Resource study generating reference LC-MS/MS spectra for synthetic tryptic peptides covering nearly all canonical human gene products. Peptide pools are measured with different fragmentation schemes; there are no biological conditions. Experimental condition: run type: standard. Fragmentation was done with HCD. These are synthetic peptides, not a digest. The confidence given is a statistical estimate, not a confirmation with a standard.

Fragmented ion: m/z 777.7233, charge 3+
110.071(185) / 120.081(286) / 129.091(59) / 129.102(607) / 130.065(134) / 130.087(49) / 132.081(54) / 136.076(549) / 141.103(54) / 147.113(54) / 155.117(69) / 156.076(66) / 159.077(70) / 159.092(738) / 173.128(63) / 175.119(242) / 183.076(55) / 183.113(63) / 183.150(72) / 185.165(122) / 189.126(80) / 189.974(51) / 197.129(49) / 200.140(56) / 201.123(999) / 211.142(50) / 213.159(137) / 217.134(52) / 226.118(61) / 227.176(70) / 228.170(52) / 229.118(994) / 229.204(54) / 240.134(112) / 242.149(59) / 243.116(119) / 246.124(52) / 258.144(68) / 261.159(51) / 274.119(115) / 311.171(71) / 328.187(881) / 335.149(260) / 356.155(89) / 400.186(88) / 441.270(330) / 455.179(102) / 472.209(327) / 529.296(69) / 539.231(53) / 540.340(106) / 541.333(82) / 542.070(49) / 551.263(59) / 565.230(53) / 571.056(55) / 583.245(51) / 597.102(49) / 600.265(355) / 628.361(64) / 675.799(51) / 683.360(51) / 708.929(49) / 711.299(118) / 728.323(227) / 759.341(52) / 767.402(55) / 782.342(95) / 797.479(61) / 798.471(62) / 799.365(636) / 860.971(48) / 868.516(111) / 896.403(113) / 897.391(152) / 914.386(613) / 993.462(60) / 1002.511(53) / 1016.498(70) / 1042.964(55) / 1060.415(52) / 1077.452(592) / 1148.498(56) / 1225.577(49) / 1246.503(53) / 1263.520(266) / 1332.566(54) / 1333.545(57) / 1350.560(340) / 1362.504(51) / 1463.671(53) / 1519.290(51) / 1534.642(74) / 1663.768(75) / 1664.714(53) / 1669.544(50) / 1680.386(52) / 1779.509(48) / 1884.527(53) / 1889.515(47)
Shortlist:
1. DLVLVKEALSWYDAQQHC(cam)R (prob. 99%)
Calculated mass: 2330.1478 Da | Explained intensity: 70% | Cleavages seen: 16 of 18 | Observed mass: 2330.148 Da
Explained peaks: 110.071 Imm-H, 136.076 Imm-Y, 159.092 Imm-W, 175.119 y1, 185.165 internal-LV-CO, 201.123 a2, 213.159 internal-LV, 228.170 internal-VK, 229.118 b2, 240.134 internal-KE-H2O, 246.124 internal-SW-CO, 258.144 internal-KE, 274.119 internal-SW, 328.187 b3, 335.149 y2, 356.155 y5-NH3²⁺, 400.186 y6²⁺, 441.270 b4, 455.179 y3-NH3, 472.209 y3, 539.231 y8²⁺, 540.340 b5, 583.245 y4-NH3, 600.265 y4, 711.299 y5-NH3, 728.323 y5, 759.341 y12-NH3²⁺, 782.342 y6-NH3, 797.479 b7, 799.365 y6, 868.516 b8, 896.403 y14²⁺, 914.386 y7, 1060.415 y8-NH3, 1077.452 y8, 1246.503 y9-NH3, 1263.520 y9, 1332.566 y10-H2O, 1333.545 y10-NH3, 1350.560 y10, 1463.671 y11